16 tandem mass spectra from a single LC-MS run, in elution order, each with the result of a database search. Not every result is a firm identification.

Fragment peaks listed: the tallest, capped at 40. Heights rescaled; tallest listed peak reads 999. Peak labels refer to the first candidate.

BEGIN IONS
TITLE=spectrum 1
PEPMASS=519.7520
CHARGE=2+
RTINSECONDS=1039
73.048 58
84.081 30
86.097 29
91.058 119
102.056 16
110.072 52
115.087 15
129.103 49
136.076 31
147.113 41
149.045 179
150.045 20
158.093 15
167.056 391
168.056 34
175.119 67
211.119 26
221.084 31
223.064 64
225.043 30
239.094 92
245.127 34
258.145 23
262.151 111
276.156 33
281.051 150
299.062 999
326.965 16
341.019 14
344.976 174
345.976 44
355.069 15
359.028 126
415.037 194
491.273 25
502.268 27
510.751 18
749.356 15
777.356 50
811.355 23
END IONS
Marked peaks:
262.151 → y2
175.119 → y1
777.356 → b7
245.127 → y2-NH3
211.119 → b2-NH3
811.355 → y7
510.751 → prec-H2O++
102.056 → E immonium
158.093 → y1-NH3
749.356 → a7
Match: AREGSFESR (0.90)
Protein match: 1-phosphatidylinositol 4,5-bisphosphate phosphodiesterase gamma-1 (PLCG1, P19174) | Species: Homo sapiens | Measured neutral mass: 1037.489 Da

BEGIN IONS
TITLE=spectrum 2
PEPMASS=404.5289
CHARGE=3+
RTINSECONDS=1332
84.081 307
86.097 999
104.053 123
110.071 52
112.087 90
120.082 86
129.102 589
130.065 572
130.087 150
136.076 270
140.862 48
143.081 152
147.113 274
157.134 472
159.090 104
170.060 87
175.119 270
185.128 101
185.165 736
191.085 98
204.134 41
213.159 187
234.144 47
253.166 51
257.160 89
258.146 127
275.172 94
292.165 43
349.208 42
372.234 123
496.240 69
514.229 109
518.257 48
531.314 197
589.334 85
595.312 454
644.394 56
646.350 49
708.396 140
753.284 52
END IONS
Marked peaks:
86.097 → L/I immonium
129.102 → y1-H2O
157.134 → a2
84.081 → K-NH3 immonium
147.113 → y1
136.076 → Y immonium
130.087 → y1-NH3
258.146 → y2-NH3
514.229 → y8++
185.128 → b2
275.172 → y2
257.160 → y2-H2O
646.350 → y5
518.257 → y4
Match: ALCDYKQDQK (0.99)
Protein match: Desmoplakin (DSP, P15924) | Species: Homo sapiens | Measured neutral mass: 1210.565 Da

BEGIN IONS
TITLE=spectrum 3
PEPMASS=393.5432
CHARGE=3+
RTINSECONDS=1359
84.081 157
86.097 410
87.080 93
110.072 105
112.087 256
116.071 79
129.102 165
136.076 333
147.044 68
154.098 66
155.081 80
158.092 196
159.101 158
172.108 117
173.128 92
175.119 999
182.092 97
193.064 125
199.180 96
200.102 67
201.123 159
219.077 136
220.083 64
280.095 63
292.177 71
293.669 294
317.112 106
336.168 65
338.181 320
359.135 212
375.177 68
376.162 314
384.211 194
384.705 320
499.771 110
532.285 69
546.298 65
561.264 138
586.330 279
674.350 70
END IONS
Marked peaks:
175.119 → y1
86.097 → L/I immonium
136.076 → Y immonium
112.087 → R-NH3 immonium
158.092 → y1-NH3
84.081 → K-NH3 immonium
499.771 → y8-NH3++
546.298 → y4
Match: YQEVLDKQR (0.90)
Protein match: RING finger protein 214 (RNF214, Q8ND24) | Species: Homo sapiens | Measured neutral mass: 1177.608 Da

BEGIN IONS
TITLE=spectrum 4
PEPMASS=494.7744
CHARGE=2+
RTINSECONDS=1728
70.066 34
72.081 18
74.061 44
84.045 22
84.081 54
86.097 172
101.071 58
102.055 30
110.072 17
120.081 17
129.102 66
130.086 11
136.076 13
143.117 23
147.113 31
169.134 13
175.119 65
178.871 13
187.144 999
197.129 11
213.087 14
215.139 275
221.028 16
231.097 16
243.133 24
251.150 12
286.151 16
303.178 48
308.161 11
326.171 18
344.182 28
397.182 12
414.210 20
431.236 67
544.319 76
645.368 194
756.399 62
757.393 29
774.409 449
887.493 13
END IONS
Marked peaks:
187.144 → a2
774.409 → y6
215.139 → b2
645.368 → y5
86.097 → L/I immonium
544.319 → y4
431.236 → y3
175.119 → y1
756.399 → y6-H2O
101.071 → Q immonium
303.178 → y2
74.061 → a1
102.055 → E immonium
344.182 → b3
243.133 → internal LE
84.045 → E-H2O immonium
414.210 → y3-NH3
326.171 → b3-H2O
231.097 → internal ET
286.151 → y2-NH3
213.087 → internal ET-H2O
887.493 → y7
197.129 → b2-H2O
Match: TLETLQQR (0.99)
Protein match: Golgin subfamily A member 4 (GOLGA4, Q13439) | Species: Homo sapiens | Measured neutral mass: 987.534 Da

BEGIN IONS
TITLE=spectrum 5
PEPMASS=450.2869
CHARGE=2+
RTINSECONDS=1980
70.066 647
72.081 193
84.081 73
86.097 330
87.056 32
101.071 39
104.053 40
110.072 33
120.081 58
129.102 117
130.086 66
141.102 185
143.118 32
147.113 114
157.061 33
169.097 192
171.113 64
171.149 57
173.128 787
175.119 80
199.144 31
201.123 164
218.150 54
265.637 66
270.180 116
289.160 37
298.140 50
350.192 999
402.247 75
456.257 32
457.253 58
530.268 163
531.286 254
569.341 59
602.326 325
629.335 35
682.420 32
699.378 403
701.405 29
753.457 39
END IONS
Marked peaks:
86.097 → L/I immonium
201.123 → y2-NH3
129.102 → y1-H2O
147.113 → y1
84.081 → K-NH3 immonium
130.086 → y1-NH3
569.341 → b5
218.150 → y2
753.457 → b7
456.257 → b4
682.420 → b6
Match: RGLEILAK (0.90)
Protein match: NEDD8 ultimate buster 1 (NUB1, Q9Y5A7) | Species: Homo sapiens | Measured neutral mass: 898.559 Da

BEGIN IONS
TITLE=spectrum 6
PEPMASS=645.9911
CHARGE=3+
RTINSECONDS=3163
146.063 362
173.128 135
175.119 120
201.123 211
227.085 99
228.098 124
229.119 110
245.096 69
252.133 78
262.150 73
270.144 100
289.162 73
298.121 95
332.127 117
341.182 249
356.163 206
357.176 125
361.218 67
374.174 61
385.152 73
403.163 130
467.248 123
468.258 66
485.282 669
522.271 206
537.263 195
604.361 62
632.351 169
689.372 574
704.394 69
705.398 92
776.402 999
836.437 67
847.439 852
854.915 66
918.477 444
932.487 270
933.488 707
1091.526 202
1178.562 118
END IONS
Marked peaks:
173.128 → y3++
854.915 → y16++
604.361 → y6
Match: LNSGGRWDSEVMASTVVK (0.60)
Measured neutral mass: 1934.951 Da
Another precursor seems to contribute: LDQPMTEIVSR/2 at m/z 644.83, with y1 175.119, b2 229.119, y2 262.150, b3 357.176, y3 361.218, y6 704.394, y8 932.487

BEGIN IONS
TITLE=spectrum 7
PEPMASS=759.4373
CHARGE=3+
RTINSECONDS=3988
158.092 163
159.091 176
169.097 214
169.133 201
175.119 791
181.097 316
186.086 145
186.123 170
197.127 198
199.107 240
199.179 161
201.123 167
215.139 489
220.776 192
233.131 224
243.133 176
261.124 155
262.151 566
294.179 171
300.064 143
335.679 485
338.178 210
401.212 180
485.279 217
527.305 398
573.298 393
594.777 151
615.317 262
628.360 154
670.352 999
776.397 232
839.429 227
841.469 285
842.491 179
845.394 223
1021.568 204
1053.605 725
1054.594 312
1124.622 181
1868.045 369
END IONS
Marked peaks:
1053.605 → y10
527.305 → y10++
841.469 → b8
1021.568 → b10-H2O
1124.622 → y11
186.123 → a2
Match: NVKDGLITPTIAPNGAQVLQVK (0.60)
Measured neutral mass: 2275.290 Da

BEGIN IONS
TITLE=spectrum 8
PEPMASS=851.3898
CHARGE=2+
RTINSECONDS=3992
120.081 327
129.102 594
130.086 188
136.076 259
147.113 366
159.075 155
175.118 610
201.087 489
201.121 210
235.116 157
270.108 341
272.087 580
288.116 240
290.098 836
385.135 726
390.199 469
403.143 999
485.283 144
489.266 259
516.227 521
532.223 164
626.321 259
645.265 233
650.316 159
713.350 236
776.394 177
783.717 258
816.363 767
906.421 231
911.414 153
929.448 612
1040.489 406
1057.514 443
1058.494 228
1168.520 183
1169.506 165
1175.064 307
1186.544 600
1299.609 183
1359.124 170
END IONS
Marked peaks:
403.143 → b4
290.098 → internal SSD
816.363 → y7
385.135 → b4-H2O
929.448 → y8
1186.544 → y10
129.102 → y1-H2O
272.087 → internal SSD-H2O
516.227 → b5
201.087 → b2
390.199 → y3
1057.514 → y9
1040.489 → y9-NH3
147.113 → y1
270.108 → b3-H2O
489.266 → y4
626.321 → y5
288.116 → b3
713.350 → y6
645.265 → b6
130.086 → y1-NH3
1299.609 → y11
1168.520 → y10-H2O
1169.506 → y10-NH3
650.316 → y11++
Match: [+42.0106]-ASSDLEQLCSHVNEK (0.99)
Protein match: SKA complex subunit 1 (SKA1, Q96BD8) | Species: Homo sapiens | Measured neutral mass: 1700.765 Da

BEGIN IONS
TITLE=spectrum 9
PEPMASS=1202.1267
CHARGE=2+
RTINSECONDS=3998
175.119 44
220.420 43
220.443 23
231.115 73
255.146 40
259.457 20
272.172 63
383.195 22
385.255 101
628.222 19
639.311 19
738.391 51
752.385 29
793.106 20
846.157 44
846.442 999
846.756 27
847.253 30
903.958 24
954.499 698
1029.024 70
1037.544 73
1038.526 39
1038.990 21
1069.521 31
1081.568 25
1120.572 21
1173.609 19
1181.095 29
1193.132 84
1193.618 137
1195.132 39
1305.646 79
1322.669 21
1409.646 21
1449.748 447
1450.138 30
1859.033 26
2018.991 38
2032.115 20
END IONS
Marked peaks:
846.442 → y15++
954.499 → y8
1449.748 → b14
1193.618 → prec-NH3++
385.255 → y3
1193.132 → prec-H2O++
1305.646 → y11-NH3
231.115 → b2
1037.544 → y19++
1029.024 → y19-NH3++
272.172 → y2
175.119 → y1
255.146 → y2-NH3
2018.991 → b19
1069.521 → y9
1081.568 → b11
903.958 → y16++
383.195 → internal PGLD
1322.669 → y11
Match: MVVPGLDGAQIPRDPSQQELPR (0.90)
Protein match: Fatty acid synthase (FASN, P49327) | Species: Homo sapiens | Measured neutral mass: 2402.239 Da

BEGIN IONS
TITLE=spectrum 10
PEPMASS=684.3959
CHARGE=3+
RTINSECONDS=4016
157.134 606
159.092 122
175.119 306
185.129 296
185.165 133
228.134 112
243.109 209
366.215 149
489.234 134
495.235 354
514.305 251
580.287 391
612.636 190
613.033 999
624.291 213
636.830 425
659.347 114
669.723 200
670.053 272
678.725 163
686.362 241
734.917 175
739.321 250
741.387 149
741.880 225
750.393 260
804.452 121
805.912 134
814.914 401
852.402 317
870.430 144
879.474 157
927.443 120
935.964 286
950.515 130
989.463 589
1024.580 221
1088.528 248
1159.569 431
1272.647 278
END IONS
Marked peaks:
613.033 → y17+++
175.119 → y1
514.305 → y9++
1024.580 → b10
734.917 → y14++
678.725 → prec-NH3+++
804.452 → y15-NH3++
659.347 → y6
Match: VDVLRALGAEIVRTPTNAR (0.60)
Measured neutral mass: 2050.166 Da

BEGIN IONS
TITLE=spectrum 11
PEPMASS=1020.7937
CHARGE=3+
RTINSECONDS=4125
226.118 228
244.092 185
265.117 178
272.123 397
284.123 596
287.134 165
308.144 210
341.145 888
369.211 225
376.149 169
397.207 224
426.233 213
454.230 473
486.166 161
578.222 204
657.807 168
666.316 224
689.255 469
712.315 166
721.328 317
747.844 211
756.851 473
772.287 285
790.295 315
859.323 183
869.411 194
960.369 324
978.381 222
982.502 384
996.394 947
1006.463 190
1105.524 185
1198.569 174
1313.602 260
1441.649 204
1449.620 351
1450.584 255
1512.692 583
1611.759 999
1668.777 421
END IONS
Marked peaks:
1611.759 → b15
996.394 → y10
341.145 → internal GPAD
284.123 → internal PAD
1512.692 → b14
756.851 → b14++
1668.777 → b16
982.502 → b9
1449.620 → y15
721.328 → b13++
1313.602 → b12
226.118 → internal GPA
397.207 → internal PADI
978.381 → y10-H2O
747.844 → b14-H2O++
308.144 → y3
1441.649 → b13
869.411 → b8
244.092 → internal DQ
265.117 → b2
1198.569 → b11
376.149 → b3-H2O
287.134 → internal TGQ
Match: YTELPHGAISEDQAVGPADIPCDSTGQTST (0.90)
Protein match: dCTP pyrophosphatase 1 (DCTPP1, Q9H773) | Species: Homo sapiens | Measured neutral mass: 3059.359 Da

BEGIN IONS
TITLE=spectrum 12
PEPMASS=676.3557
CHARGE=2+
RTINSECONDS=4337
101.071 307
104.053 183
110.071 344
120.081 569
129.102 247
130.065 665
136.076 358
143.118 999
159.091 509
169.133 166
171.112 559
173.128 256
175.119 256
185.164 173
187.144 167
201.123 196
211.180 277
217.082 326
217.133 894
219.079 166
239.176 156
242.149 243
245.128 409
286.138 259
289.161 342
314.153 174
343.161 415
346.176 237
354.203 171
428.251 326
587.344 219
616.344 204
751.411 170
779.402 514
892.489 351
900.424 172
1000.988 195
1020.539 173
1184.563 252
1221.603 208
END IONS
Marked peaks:
779.402 → y6
136.076 → Y immonium
892.489 → y7
289.161 → y2
101.071 → Q immonium
175.119 → y1
616.344 → y5
104.053 → M immonium
314.153 → b3-H2O
1020.539 → y8
219.079 → b2
Match: MSLQLYLVDNR (0.99)
Protein match: 5'-AMP-activated protein kinase catalytic subunit alpha-2 (PRKAA2, P54646) | Species: Homo sapiens | Measured neutral mass: 1350.697 Da

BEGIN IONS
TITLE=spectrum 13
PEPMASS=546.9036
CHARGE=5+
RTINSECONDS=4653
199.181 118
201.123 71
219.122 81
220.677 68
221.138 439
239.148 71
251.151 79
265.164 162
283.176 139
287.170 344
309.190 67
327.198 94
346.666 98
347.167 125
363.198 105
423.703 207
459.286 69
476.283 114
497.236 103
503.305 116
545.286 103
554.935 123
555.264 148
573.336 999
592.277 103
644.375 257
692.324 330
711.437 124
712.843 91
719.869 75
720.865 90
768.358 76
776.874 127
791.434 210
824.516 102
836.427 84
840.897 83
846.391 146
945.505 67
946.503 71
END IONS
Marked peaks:
776.874 → y12++
711.437 → b7
592.277 → y9++
824.516 → b8
712.843 → y11++
840.897 → y13++
768.358 → y12-NH3++
Match: KGLLGELILLQQQIQEHEEEARR (0.90)
Measured neutral mass: 2729.482 Da

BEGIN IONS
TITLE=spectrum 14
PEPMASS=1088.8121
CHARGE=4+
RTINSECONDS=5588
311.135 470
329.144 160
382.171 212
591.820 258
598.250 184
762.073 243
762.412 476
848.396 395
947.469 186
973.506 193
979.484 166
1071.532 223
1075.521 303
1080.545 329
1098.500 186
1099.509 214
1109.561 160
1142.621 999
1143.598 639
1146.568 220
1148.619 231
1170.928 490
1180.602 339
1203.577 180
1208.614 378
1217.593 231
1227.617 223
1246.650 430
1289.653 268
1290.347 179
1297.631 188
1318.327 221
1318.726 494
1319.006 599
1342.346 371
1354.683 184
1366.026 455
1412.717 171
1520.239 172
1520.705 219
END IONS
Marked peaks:
1142.621 → y20++
1170.928 → y31+++
762.412 → y13++
311.135 → b3-H2O
1208.614 → y32+++
591.820 → y10++
762.073 → y20+++
1071.532 → y28+++
1318.327 → y35+++
382.171 → b4-H2O
973.506 → y17++
1297.631 → y11
598.250 → b6-H2O
329.144 → b3
Match: EQAASELIGQLYDHITEAVPQLHGEVLLDDRTHLTIGNR (0.60)
Measured neutral mass: 4351.219 Da

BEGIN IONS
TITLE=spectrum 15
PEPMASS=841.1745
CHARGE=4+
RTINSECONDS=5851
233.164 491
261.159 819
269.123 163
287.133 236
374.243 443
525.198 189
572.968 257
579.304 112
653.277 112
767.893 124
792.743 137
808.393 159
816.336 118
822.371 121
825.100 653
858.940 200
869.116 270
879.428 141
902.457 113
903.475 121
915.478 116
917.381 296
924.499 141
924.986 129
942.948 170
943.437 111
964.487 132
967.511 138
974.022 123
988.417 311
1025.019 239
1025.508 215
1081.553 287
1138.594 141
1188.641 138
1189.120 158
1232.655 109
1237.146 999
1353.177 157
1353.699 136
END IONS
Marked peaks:
988.417 → y8
917.381 → y7
1081.553 → b9-H2O
858.940 → b15-H2O++
924.499 → b16++
767.893 → b13++
974.022 → b17++
816.336 → y6
915.478 → b16-H2O++
653.277 → y5
Match: HDLINQLQHNHALVTLVAENLATYMESMR (0.90)
Protein match: Ubiquitin carboxyl-terminal hydrolase 9X (USP9X, Q93008) | Species: Homo sapiens | Measured neutral mass: 3360.669 Da

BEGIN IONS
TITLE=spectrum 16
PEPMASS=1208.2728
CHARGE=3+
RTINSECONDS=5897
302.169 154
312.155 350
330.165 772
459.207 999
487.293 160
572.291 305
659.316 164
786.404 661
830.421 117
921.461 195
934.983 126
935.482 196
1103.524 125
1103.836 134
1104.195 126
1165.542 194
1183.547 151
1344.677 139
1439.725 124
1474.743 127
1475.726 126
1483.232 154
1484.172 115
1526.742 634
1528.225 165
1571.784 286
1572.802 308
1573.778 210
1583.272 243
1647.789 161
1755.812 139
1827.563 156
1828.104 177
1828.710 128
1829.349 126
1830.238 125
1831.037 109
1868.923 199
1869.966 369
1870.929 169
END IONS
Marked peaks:
459.207 → b4
330.165 → b3
786.404 → y14++
312.155 → b3-H2O
572.291 → b5
1571.784 → y14
1573.778 → y29-H2O++
935.482 → y17++ M+1
921.461 → y8
1165.542 → y10
659.316 → b6
487.293 → y4
302.169 → a3
1474.743 → y13
934.983 → y17++
Match: [+42.0106]-SSLEISSSCFSLETKLPLSPPLVEDSAFEPSRK (0.90)
Protein match: Molybdopterin synthase catalytic subunit (MOCS2, O96007) | Species: Homo sapiens | Measured neutral mass: 3621.797 Da

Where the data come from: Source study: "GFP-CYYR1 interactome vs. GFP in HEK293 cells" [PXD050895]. Species sampled: Homo sapiens. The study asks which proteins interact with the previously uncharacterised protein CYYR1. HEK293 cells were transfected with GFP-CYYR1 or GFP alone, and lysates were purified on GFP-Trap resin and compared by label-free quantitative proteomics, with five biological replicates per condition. The proteins were cleaved with trypsin. Tandem mass spectra were obtained on Q Exactive HF-X by means of HCD fragmentation.